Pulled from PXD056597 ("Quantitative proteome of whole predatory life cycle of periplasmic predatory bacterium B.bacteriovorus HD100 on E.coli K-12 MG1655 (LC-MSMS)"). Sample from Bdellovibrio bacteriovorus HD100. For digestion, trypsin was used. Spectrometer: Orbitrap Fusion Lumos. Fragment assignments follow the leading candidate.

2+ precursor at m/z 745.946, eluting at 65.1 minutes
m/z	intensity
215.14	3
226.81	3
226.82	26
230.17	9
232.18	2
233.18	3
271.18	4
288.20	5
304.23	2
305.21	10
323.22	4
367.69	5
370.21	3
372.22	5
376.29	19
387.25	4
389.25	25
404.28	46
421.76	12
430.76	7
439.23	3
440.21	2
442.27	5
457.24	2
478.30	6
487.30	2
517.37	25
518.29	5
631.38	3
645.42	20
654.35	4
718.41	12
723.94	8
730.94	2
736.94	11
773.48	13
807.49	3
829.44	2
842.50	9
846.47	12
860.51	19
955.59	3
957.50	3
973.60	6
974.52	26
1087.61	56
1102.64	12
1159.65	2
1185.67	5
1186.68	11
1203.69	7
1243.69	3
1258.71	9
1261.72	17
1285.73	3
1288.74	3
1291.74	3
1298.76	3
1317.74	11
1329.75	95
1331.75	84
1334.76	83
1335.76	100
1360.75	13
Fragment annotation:
mz,ion
271.18,y2-NH3
288.20,y2
305.21,tag ion
370.21,internal-IQQ
372.22,y3-NH3
376.29,a1
389.25,y3
404.28,b1
457.24,internal-IQQS
517.37,b2
518.29,y4
631.38,y5
645.42,b3
718.41,y6
736.94,precursor-H2O^2
773.48,b4
829.44,y7-NH3
842.50,b5-H2O
846.47,y7
860.51,b5
955.59,b6-H2O
957.50,y8-NH3
973.60,b6
974.52,y8
1087.61,y9
1102.64,b7
1185.67,b8-H2O
1203.69,b8
1298.76,b9-H2O
Assignment: [TMTpro]-VIQQSIETIR
ID confidence: high
Not ruled out: none
Mods: a TMTpro tag on the N-terminus
Explained intensity: 40%
Cleavages seen: 8 of 9
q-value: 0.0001
Order not fixed by the main ion series: I9-R10